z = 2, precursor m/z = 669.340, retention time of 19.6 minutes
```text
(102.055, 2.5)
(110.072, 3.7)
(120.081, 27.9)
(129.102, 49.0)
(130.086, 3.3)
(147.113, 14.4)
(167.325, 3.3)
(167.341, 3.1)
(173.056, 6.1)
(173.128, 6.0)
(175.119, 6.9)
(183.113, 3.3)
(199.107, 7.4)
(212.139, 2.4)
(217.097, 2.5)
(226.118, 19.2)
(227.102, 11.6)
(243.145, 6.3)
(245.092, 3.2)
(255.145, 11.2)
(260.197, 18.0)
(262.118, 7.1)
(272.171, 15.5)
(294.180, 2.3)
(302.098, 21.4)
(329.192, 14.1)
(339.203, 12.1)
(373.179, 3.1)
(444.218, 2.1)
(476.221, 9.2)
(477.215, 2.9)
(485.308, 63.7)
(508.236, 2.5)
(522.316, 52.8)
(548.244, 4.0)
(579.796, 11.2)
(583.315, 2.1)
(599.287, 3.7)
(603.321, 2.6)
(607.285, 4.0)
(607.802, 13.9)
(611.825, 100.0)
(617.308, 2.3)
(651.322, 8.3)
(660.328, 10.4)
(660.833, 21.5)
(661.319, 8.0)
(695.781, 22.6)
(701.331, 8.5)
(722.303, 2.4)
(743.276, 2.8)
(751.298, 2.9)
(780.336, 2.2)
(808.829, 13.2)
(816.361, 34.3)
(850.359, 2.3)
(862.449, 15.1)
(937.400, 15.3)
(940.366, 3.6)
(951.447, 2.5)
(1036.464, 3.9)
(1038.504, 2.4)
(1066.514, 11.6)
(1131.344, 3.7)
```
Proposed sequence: DGFRPAGDHIPR (99%)
Elemental formula: C58H88N20O17 | Cleavages seen: 8 of 11 | Source protein: Uncharacterized protein (PSYICH_LOCUS5385, A0A9P0CUI9) | Location: 143-154 | Order not fixed by the main ion series: F3-R4, P5-G7
Labelled peaks:
611.825  y11++
522.316  y4+
816.361  b8+
120.081  Imm-F
660.833  precursor-NH3++
226.118  internal PAG
272.171  y2+
862.449  y8+
1066.514  b10+
255.145  y2-NH3+
660.328  precursor-H2O++
476.221  b4+
701.331  b7+
175.119  y1+
173.056  b2+
110.072  Imm-H
477.215  b9++
1038.504  a10+
583.315  y10++

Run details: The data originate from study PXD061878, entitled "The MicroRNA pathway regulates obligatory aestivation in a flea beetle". Organism: Psylliodes chrysocephalus. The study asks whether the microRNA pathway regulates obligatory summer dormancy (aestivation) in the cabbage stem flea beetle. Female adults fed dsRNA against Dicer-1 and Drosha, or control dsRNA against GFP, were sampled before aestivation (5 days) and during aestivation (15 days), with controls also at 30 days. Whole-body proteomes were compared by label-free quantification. Recorded for this sample: material: whole body, adult females (pool of 4). Protease for the digest: trypsin. Instrument: Q Exactive (fragmentation by HCD).